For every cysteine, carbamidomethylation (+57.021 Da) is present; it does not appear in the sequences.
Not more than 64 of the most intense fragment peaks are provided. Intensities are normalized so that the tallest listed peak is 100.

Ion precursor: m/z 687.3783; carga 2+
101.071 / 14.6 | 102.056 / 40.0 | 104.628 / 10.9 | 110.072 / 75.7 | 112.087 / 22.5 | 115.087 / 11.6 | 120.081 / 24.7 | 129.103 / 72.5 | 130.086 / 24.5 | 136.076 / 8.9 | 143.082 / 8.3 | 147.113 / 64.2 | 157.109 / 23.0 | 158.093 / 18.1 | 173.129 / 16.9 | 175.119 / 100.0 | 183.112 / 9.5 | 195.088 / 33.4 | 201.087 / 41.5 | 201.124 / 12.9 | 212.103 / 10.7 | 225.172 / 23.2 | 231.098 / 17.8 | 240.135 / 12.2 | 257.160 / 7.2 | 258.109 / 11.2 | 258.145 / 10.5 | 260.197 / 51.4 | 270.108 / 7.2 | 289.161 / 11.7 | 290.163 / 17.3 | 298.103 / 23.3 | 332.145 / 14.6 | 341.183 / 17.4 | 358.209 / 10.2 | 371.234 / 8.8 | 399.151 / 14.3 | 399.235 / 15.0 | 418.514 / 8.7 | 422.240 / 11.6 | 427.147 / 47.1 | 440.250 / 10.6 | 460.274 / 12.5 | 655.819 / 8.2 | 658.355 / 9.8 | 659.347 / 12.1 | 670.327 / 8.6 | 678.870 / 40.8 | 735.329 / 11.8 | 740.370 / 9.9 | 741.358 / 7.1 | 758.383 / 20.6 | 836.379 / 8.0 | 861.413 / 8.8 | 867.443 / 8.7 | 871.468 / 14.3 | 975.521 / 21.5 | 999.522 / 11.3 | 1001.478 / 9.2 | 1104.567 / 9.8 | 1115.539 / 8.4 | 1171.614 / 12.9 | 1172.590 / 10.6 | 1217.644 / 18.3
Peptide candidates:
  RLEGSGASIQTVR, 0.99
Modifications: none | Share of listed intensity explained: 32% | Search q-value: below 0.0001 | Source protein: Response regulator receiver domain protein (L490_1779, A0ABR4RDW0) | Protein's organism: Bordetella bronchiseptica | Residues whose order the peaks leave open: G4-S8, T11-V12
Fragment annotation:
101.071 / 14.6 = imm Q | 102.056 / 40.0 = imm E | 104.628 / 10.9 = ? | 110.072 / 75.7 = ? | 112.087 / 22.5 = imm R-NH3 | 115.087 / 11.6 = ? | 120.081 / 24.7 = ? | 129.103 / 72.5 = ? | 130.086 / 24.5 = ? | 136.076 / 8.9 = ? | 143.082 / 8.3 = ? | 147.113 / 64.2 = ? | 157.109 / 23.0 = y1-H2O+ | 158.093 / 18.1 = y1-NH3+ | 173.129 / 16.9 = ? | 175.119 / 100.0 = y1+ | 183.112 / 9.5 = ? | 195.088 / 33.4 = ? | 201.087 / 41.5 = ? | 201.124 / 12.9 = ? | 212.103 / 10.7 = ? | 225.172 / 23.2 = ? | 231.098 / 17.8 = ? | 240.135 / 12.2 = ? | 257.160 / 7.2 = y2-NH3+ | 258.109 / 11.2 = ? | 258.145 / 10.5 = ? | 260.197 / 51.4 = ? | 270.108 / 7.2 = ? | 289.161 / 11.7 = ? | 290.163 / 17.3 = ? | 298.103 / 23.3 = ? | 332.145 / 14.6 = ? | 341.183 / 17.4 = ? | 358.209 / 10.2 = y3-NH3+ | 371.234 / 8.8 = ? | 399.151 / 14.3 = ? | 399.235 / 15.0 = b3+ | 418.514 / 8.7 = ? | 422.240 / 11.6 = ? | 427.147 / 47.1 = ? | 440.250 / 10.6 = ? | 460.274 / 12.5 = ? | 655.819 / 8.2 = ? | 658.355 / 9.8 = ? | 659.347 / 12.1 = ? | 670.327 / 8.6 = ? | 678.870 / 40.8 = parent-NH3++ | 735.329 / 11.8 = ? | 740.370 / 9.9 = b8-H2O+ | 741.358 / 7.1 = b8-NH3+ | 758.383 / 20.6 = b8+ | 836.379 / 8.0 = ? | 861.413 / 8.8 = ? | 867.443 / 8.7 = ? | 871.468 / 14.3 = b9+ | 975.521 / 21.5 = y10+ | 999.522 / 11.3 = b10+ | 1001.478 / 9.2 = ? | 1104.567 / 9.8 = y11+ | 1115.539 / 8.4 = ? | 1171.614 / 12.9 = ? | 1172.590 / 10.6 = ? | 1217.644 / 18.3 = y12+

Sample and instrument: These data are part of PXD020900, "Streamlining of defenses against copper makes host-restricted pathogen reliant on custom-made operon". Sample organism: Bordetella bronchiseptica. Sample details: material: cells; medium: Stainer-Scholte medium. Peptides were generated by digestion with trypsin. Data were collected on Q Exactive.